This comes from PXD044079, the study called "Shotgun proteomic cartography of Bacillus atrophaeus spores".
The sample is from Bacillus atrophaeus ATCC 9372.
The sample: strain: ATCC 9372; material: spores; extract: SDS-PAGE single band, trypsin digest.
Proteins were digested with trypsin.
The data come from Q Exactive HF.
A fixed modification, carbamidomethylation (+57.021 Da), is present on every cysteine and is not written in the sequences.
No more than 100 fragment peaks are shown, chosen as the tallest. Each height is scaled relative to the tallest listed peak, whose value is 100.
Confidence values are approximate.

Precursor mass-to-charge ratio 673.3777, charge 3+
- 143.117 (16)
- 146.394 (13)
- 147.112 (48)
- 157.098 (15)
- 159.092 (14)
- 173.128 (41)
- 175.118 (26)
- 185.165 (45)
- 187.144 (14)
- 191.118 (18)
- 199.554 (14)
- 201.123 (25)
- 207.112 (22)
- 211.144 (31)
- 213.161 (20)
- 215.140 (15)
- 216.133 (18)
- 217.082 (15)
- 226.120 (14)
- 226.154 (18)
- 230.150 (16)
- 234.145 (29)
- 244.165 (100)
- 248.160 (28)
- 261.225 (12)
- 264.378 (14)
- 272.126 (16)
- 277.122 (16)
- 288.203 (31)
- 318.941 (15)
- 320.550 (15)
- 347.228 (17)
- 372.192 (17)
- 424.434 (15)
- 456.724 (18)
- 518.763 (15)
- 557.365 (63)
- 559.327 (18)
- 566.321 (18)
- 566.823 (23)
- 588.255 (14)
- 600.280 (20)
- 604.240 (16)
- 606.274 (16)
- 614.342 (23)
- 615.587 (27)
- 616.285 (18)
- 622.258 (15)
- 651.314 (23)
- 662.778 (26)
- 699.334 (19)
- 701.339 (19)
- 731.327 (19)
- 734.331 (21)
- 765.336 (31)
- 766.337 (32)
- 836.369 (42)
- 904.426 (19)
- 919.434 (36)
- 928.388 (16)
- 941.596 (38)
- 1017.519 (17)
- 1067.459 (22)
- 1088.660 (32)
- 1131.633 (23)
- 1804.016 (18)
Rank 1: KSEEEGAKAFGLTIPLVTK - 90%
Mods: none
Error: +0.8 ppm
Share of listed intensity explained: 19%
Bond coverage: 8 of 18
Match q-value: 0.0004
From protein: Tyrosine--tRNA ligase (tyrS, A0ABM5LZV2)
Residues: 209-227
Observed mass: 2017.111 Da
Explained peaks:
y1	147.112
b2	216.133
y2-H2O	230.150
y2	248.160
y3	347.228
b9-H2O 2+	456.724
y5	557.365
b7	731.327
y9	941.596
y10	1088.660